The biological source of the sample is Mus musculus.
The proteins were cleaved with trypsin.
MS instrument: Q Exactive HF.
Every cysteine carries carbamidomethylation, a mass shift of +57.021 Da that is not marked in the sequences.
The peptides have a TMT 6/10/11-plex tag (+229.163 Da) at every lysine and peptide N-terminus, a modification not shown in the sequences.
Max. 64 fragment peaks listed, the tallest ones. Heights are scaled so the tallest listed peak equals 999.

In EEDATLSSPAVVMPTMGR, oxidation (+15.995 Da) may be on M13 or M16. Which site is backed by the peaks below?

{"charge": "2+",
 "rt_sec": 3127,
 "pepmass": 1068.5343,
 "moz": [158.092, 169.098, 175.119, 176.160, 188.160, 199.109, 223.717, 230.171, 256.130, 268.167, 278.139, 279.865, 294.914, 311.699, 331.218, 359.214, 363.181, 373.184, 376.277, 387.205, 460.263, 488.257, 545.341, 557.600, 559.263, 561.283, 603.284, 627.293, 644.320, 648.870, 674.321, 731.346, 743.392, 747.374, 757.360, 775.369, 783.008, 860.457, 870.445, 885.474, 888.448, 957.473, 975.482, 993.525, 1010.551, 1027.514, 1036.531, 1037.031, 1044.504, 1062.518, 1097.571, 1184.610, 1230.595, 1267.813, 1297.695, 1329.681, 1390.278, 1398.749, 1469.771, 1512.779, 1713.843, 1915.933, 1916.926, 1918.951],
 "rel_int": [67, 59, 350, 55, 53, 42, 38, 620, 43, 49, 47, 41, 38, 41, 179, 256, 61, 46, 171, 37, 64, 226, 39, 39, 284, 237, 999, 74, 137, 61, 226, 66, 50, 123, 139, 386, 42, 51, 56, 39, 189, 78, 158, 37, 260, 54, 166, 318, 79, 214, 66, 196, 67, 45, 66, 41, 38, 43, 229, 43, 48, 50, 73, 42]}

The ions y3 at 363.181 and y5 at 561.283 fit M13 and not M16. It is on M13, making the peptide EEDATLSSPAVVM[+15.9949]PTMGR.

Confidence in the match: almost certain
Peaks accounted for: 158.092 [y1-NH3] | 169.098 [PA internal] | 175.119 [y1] | 199.109 [PT internal] | 230.171 [cleaved tag] | 256.130 [SPA internal] | 268.167 [PAV internal] | 331.218 [a1] | 359.214 [b1] | 363.181 [y3] | 460.263 [a2] | 488.257 [b2] | 561.283 [y5] | 603.284 [b3] | 644.320 [y6-CH4SO] | 674.321 [b4] | 743.392 [y7-CH4SO] | 747.374 [a5] | 757.360 [b5-H2O] | 775.369 [b5] | 860.457 [a6] | 870.445 [b6-H2O] | 888.448 [b6] | 957.473 [b7-H2O] | 975.482 [b7] | 1010.551 [y10-CH4SO] | 1036.531 [precursor-CH4SO^2] | 1037.031 [precursor-CH4SO^2 iso1] | 1044.504 [b8-H2O] | 1062.518 [b8] | 1184.610 [y12-CH4SO] | 1230.595 [b10] | 1297.695 [y13-CH4SO] | 1329.681 [b11] | 1398.749 [y14-CH4SO] | 1469.771 [y15-CH4SO] | 1713.843 [y17-CH4SO]